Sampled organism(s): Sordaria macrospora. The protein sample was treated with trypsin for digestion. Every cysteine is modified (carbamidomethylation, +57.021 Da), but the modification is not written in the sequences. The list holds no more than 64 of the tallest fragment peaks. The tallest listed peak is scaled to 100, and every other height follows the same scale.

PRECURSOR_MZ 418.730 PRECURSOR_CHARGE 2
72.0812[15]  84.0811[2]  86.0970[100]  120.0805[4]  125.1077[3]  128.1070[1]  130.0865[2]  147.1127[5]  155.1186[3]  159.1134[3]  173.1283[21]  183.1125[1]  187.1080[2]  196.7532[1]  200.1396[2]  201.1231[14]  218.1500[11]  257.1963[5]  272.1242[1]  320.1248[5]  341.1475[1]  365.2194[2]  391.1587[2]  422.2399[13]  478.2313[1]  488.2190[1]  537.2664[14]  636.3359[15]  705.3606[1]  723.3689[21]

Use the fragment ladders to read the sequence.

The precursor's neutral mass is 835.445 Da, given m/z 418.730 and charge 2+.

y ladder (C-terminus first), start = water + proton (19.018):
y1 147.1127: +128.0949 = K
y2 218.1500: +71.0373 = A
y3 365.2194: +147.0694 = F
y4 422.2399: +57.0205 = G
y5 537.2664: +115.0265 = D
y6 636.3359: +99.0695 = V
y7 723.3689: +87.0330 = S
From the last y ion to the whole peptide (MH+): 113.08 = L/I

LSVDGFAK, calculated mass 835.444 Da, is the peptide that was matched. Caveat: nothing in these steps tells L from I.

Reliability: 0.99
Explained peaks: 72.0812: immonium V; 84.0811: immonium K-NH3; 86.0970: immonium L/I; 120.0805: immonium F; 130.0865: y1-NH3; 147.1127: y1; 159.1134: int SV-CO; 173.1283: a2; 183.1125: b2-H2O; 187.1080: int SV; 200.1396: y2-H2O; 201.1231: b2; 218.1500: y2; 272.1242: int VDG; 320.1248: int DGF; 365.2194: y3; 391.1587: int DGFA; 422.2399: y4; 537.2664: y5; 636.3359: y6; 705.3606: y7-H2O; 723.3689: y7